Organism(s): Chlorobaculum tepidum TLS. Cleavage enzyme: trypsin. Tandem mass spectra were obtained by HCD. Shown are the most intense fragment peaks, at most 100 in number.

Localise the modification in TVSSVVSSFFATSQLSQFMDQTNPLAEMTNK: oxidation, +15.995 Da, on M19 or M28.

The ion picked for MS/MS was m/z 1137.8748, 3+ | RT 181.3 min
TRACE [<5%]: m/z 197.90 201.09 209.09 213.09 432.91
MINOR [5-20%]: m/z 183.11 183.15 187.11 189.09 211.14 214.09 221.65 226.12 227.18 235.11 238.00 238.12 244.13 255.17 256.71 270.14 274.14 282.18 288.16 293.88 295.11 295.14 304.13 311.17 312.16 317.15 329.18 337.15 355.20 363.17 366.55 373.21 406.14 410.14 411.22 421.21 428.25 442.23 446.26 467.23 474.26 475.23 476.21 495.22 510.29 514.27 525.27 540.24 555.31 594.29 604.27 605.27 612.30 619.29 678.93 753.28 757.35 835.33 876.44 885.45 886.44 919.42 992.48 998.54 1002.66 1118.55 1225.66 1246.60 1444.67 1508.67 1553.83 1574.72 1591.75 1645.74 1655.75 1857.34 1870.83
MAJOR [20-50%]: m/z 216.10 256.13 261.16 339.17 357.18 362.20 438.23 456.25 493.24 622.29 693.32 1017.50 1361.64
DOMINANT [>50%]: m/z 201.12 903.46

Ion(s) y4 at 493.24, y6 at 693.32 and y8 at 903.46: match for M19, no match for M28. Modified at M19: TVSSVVSSFFATSQLSQFM[Oxidation]DQTNPLAEMTNK.

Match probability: 99%
Peaks accounted for:
y2: 261.16
y3: 362.20
y4: 493.24
y5: 622.29
y6: 693.32
y8: 903.46
y9: 1017.50
y10: 1118.55
y11: 1246.60
y12: 1361.64
y13: 1508.67
y14: 1655.75
y16: 1870.83
b2: 201.12
b3: 288.16
b5: 474.26
y2-NH3: 244.13
y4-H2O: 475.23
y4-NH3: 476.21
y4-H2O(2+): 238.12
y5-H2O: 604.27
y8-H2O: 885.45
y8-NH3: 886.44
y13-CH4SO: 1444.67
y14-CH4SO: 1591.75
b2-H2O: 183.11
b3-H2O: 270.14
b4-H2O: 357.18
b5-H2O: 456.25
b6-H2O: 555.31
b9-H2O: 876.44
a5: 446.26
internal PL-CO: 183.15
internal VS: 187.11
internal TS: 189.09
internal AE: 201.09
internal PL: 211.14
internal SQ: 216.10
internal SF: 235.11
internal VSS-H2O: 256.13
internal VSS: 274.14
internal PLA: 282.18
internal FM[Oxidation]: 295.11
internal FF: 295.14
internal SQL-H2O: 311.17
internal TSQ: 317.15
internal SQL: 329.18
internal SQF: 363.17
internal VSSV: 373.21
internal FM[Oxidation]D: 410.14
internal PLAE: 411.22
internal VSSF: 421.21